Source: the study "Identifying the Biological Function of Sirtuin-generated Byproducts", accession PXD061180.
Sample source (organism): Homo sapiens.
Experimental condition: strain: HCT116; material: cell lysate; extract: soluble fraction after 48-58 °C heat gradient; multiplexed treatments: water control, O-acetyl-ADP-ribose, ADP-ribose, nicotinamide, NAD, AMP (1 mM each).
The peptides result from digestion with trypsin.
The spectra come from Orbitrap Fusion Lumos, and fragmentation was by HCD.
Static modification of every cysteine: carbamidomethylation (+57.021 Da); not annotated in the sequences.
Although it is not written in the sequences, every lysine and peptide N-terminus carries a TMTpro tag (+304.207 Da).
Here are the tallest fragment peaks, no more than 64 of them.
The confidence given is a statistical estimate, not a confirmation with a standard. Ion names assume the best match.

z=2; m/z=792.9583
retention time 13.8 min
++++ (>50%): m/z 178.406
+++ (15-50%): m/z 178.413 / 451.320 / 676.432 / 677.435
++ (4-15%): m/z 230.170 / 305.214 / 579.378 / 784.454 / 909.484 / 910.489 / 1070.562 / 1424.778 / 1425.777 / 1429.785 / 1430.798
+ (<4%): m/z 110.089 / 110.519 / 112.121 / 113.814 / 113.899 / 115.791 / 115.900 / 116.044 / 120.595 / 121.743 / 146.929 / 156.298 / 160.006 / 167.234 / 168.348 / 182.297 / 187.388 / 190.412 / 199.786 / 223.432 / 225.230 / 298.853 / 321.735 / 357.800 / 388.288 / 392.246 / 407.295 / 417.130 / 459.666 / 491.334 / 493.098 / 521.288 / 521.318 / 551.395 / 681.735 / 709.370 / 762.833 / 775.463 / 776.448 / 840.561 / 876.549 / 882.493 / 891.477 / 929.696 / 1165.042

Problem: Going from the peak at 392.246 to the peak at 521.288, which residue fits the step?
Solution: That is a gap of 129.042, so it matches glutamate (E) (residue mass 129.043).

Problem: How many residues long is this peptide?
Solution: The peptide is 9 residues long.

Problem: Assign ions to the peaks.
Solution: 451.32 y1 +K | 579.38 y2 +Q | 676.43 y3 +P | 876.55 y5 +SL | 392.25 b1 +S | 521.29 b2 +E | 709.37 b4 +TS | 909.48 b6 +SL | 891.48 b6-H2O | 305.21 tag ion

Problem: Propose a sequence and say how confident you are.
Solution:
1. SETSSLPQK (prob. 98%)

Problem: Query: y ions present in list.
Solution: y1, y2, y3 and y5.

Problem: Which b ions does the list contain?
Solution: b1, b2, b4 and b6.

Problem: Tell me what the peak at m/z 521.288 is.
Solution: m/z 521.288 is b2: the first 2 residues (SE), charge 1+.

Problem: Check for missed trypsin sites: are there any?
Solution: Missed cleavages: none.